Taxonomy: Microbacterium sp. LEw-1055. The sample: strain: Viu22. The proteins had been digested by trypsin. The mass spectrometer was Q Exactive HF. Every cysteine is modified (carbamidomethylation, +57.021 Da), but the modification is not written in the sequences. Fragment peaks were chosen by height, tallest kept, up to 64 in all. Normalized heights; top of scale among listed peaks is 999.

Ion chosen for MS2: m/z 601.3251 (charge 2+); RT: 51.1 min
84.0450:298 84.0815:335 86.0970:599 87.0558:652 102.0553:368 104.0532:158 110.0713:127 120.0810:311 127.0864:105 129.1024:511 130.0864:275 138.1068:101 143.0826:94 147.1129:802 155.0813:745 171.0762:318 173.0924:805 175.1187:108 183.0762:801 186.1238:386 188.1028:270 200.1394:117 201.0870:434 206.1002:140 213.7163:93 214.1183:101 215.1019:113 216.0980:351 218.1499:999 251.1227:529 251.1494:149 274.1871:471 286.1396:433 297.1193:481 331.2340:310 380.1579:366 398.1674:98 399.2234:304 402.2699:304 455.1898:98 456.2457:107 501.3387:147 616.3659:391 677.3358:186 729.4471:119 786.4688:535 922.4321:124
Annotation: 218.1499 -> y2 | 173.0924 -> a2 | 147.1129 -> y1 | 183.0762 -> b2-H2O | 87.0558 -> Imm-N | 86.0970 -> Imm-L/I | 786.4688 -> y8 | 129.1024 -> y1-H2O | 297.1193 -> b3-H2O | 201.0870 -> b2 | 286.1396 -> int GLD | 616.3659 -> y6 | 102.0553 -> a1 | 216.0980 -> int NT | 84.0815 -> Imm-K-NH3 | 331.2340 -> y3 | 402.2699 -> y4 | 399.2234 -> int LDVA | 84.0450 -> Imm-E-H2O | 130.0864 -> y1-NH3 | 188.1028 -> int NT-CO | 501.3387 -> y5 | 729.4471 -> y7 | 200.1394 -> y2-H2O | 215.1019 -> int DV | 398.1674 -> b4-H2O | 455.1898 -> b5-H2O
Likeliest peptide: EANTGLDVAIAK
Reliability: 0.99
Mods: none; Theoretical neutral mass: 1200.6350 Da; Mass error: +0.5 ppm; Explained intensity: 70%; Backbone bonds with an ion: 9 of 11; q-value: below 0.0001; Order not shown by the fragments: E1-A2, N3-T4